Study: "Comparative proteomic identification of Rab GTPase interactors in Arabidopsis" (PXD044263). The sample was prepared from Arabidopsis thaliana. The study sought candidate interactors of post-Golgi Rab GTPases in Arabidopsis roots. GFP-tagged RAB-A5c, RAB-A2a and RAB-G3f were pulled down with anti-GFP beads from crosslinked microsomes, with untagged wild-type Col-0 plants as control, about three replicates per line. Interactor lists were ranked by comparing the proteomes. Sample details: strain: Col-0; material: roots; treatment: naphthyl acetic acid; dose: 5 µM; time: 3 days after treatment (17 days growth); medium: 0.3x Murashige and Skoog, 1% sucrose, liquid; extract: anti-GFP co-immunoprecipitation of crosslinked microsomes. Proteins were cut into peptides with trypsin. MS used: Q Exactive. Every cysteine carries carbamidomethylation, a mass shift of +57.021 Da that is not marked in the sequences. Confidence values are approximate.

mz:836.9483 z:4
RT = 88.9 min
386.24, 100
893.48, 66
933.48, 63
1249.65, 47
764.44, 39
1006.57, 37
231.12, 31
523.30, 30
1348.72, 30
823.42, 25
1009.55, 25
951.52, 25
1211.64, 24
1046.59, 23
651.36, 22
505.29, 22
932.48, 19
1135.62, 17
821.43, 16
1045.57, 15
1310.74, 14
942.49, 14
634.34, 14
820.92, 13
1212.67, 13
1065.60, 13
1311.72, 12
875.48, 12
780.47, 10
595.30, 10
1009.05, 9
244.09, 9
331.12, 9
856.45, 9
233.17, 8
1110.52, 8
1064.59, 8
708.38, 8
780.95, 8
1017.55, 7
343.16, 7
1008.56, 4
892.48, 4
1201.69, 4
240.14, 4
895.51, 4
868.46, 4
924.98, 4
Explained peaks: b2 = 231.12, internal-PAA = 240.14, internal-NE = 244.09, internal-TND = 331.12, internal-VNE = 343.16, y4 = 386.24, y5 = 523.30, b5 = 595.30, y6-17 = 634.34, y6 = 651.36, b6 = 708.38, y7 = 764.44, b14^2 = 820.92, b7 = 823.42, b15^2 = 856.45, y8-18 = 875.48, y8 = 893.48, b8-18 = 933.48, b17^2 = 942.49, b8 = 951.52, y9 = 1006.57, b9-18 = 1046.59, b9 = 1064.59, y10 = 1135.62, b10 = 1211.64, y11 = 1249.65, b11 = 1310.74, y12 = 1348.72
Candidate sequences:
#1 MVINHLDKLFVTNDAATIVNELEIQHPAAK (99%)
Theoretical neutral mass: 3343.7598 Da
Mass error: +1.3 ppm
Explained intensity: 77%
Cleavages seen: 20 of 29
From protein: T-complex protein 1 subunit theta (CCT8, Q94K05)
Location: 55-84
Protein's organism: Arabidopsis thaliana
Measured neutral mass: 3343.764 Da
Residues whose order the peaks leave open: M1-V2, I3-H5, T12-D14, A16-T17, P27-K30